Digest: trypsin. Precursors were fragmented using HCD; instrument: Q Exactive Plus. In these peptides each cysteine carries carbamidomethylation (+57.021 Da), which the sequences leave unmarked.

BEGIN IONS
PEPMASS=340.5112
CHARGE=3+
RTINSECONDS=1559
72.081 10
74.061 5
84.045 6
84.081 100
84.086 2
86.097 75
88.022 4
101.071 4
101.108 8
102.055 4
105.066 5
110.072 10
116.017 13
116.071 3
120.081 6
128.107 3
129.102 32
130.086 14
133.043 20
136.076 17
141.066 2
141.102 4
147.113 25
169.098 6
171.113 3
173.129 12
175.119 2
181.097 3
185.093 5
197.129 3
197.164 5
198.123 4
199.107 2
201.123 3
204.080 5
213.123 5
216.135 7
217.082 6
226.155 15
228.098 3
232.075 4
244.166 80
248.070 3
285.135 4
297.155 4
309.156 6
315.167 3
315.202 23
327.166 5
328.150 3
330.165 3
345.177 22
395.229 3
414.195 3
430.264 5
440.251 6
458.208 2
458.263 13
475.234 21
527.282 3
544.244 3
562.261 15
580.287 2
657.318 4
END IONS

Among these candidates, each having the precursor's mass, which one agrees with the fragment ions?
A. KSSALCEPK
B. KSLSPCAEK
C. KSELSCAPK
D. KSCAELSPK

Result: C, KSELSCAPK.

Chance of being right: 99%
Fragment assignments: 147.113 y1; 74.061 y1 2+; 244.166 y2; 315.202 y3; 475.234 y4; 562.261 y5; 216.135 b2; 345.177 b3; 458.263 b4; 129.102 y1-H2O; 130.086 y1-NH3; 226.155 y2-H2O; 458.208 y4-NH3; 198.123 b2-H2O; 199.107 b2-NH3; 327.166 b3-H2O; 328.150 b3-NH3; 440.251 b4-H2O; 527.282 b5-H2O; 101.108 a1; 430.264 a4; 141.102 internal AP-CO; 169.098 internal AP; 173.129 internal LS-CO; 201.123 internal LS; 204.080 internal CA-CO; 217.082 internal SE; 232.075 internal CA; 248.070 internal SC; 330.165 internal SEL; 84.045 Imm-E-H2O; 84.081 Imm-K-NH3; 86.097 Imm-L/I; 102.055 Imm-E; 133.043 Imm-C(cam)